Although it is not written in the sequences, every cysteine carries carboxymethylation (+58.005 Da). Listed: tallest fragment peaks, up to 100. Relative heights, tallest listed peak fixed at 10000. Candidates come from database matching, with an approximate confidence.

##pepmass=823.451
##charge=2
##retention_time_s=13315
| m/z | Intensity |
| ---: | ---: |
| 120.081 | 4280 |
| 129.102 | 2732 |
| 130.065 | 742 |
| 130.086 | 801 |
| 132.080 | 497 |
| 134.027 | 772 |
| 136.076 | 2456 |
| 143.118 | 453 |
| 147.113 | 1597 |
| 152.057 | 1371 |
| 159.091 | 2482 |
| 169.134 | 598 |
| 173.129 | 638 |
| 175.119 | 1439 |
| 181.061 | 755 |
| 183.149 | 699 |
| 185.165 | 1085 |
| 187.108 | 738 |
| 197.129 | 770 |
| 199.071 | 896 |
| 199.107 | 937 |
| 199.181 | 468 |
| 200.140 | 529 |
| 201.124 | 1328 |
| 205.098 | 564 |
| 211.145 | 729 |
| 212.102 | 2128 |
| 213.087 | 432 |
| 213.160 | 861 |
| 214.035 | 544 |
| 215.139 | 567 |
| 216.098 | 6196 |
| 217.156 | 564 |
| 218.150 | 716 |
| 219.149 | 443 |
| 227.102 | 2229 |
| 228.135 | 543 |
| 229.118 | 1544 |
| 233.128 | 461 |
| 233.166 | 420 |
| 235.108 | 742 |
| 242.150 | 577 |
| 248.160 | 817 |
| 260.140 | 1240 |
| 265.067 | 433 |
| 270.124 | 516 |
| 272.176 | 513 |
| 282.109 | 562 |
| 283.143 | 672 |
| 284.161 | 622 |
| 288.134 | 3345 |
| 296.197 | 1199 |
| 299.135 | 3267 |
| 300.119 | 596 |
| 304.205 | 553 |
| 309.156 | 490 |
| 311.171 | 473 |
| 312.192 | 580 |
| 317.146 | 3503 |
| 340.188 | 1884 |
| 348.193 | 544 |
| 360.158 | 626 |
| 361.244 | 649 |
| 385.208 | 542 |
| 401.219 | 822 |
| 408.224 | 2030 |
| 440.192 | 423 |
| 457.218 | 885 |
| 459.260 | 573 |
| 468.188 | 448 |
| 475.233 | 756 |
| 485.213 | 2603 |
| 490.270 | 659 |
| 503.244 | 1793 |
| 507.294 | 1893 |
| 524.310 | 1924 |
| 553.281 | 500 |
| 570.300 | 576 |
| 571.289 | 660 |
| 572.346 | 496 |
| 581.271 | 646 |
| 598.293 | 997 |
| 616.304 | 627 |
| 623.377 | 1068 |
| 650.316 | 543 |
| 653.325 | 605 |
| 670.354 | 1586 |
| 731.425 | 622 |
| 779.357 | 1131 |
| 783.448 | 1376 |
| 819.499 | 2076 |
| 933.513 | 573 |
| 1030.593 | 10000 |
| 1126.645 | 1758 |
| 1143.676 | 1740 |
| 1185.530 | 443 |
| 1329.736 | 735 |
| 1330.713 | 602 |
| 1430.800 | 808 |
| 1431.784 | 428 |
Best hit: SQTWLPNPVVYLTK
Reliability: 0.99
Other contenders: nothing close
Mods: none | Intensity explained: 59% | Backbone bonds with an ion: 10 of 13 | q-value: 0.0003 | Protein: NADH dehydrogenase [ubiquinone] 1 beta subcomplex subunit 10 (NDUFB10, A0A2R8MEQ9) | Residues: 22-35 | Taxon: Callithrix jacchus | Termini: one end was not made by the enzyme | Order taken from the database: S1-Q2, P6-N7, P8-V9
Labelled peaks:
y1: 147.113
y2: 248.160
y3: 361.244
y4: 524.310
y5: 623.377
y7: 819.499
y9: 1030.593
y10: 1143.676
y10^2+: 572.346
y12: 1430.800
b2: 216.098
b3: 317.146
b5: 616.304
y1-H2O: 129.102
y1-NH3: 130.086
y9-NH3^2+: 507.294
y10-NH3: 1126.645
b2-NH3: 199.071
b3-H2O: 299.135
b3-NH3: 300.119
b4-H2O: 485.213
b5-H2O: 598.293
int PV-CO: 169.134
int LP-CO: 183.149
int PV: 197.129
int LP: 211.145
int PN: 212.102
int LT: 215.139
int TW-CO: 260.140
int TW-H2O: 270.124
int TW: 288.134
int PVV: 296.197
int PNP: 309.156
int NPV: 311.171
int TWL: 401.219
int PNPV: 408.224
int PVVY: 459.260
int PNPVVY: 670.354
imm(Y): 136.076
imm(W): 159.091

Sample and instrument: The study covers Callithrix jacchus and Mus musculus. Sample conditions: health: normal; time: adult; extract: postsynaptic density fraction. The protease here was trypsin. Run on Q Exactive HF-X, fragmented with HCD.